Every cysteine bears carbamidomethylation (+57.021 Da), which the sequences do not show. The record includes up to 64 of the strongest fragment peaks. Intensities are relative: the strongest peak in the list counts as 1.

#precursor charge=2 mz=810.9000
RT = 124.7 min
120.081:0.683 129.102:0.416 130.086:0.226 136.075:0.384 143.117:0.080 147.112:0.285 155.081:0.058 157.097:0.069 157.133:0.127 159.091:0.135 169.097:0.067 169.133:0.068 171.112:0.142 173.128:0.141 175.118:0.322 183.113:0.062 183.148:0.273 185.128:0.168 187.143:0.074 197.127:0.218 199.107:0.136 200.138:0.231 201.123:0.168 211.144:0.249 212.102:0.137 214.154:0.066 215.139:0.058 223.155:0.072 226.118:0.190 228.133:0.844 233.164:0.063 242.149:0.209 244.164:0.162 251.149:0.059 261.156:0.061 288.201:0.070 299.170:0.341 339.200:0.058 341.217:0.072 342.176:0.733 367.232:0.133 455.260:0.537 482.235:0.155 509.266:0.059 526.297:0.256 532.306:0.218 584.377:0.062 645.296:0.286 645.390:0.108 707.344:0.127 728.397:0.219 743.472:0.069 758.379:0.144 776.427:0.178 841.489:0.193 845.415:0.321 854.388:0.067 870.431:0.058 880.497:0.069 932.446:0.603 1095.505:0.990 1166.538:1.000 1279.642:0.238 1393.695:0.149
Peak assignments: y1 +R 175.118, y4 +GSY 482.235, y5 +Y 645.296, y6 +I 758.379, y7 +S 845.415, y8 +S 932.446, y9 +Y 1095.505, y10 +A 1166.538, y11 +L 1279.642, b2 +(carb)-AL 228.133, b3 +N 342.176, b4 +L 455.260, b5 +A 526.297, b5-NH3 509.266, a2 200.138, int LA-CO 157.133, int SI-CO 173.128, int SI-H2O 183.113, int LA 185.128, int SI 201.123, int NLA 299.170, int LNL 341.217, Imm-Y 136.075
Potential peptides:
- (carb)-ALNLAYSSIYGSYR [firm]
Modifications: carbamylation on the N-terminus
Chemical formula: C73H109N19O23
Theoretical neutral mass: 1619.7944 Da
Precursor mass error: -5.5 ppm
Bond coverage: 10 of 13
Protein: Cytoplasmic FMR1-interacting protein 1 (CYFIP1, Q7L576)
Protein positions: 893-906
Taxon: Homo sapiens
Observed mass: 1619.785 Da

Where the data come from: This one is from Homo sapiens. Sample details: run type: fraction series; strain: HEK293; material: cells; dose: 1 mg peptide; fraction: 04. The peptides result from digestion with trypsin. The fragments were produced by HCD.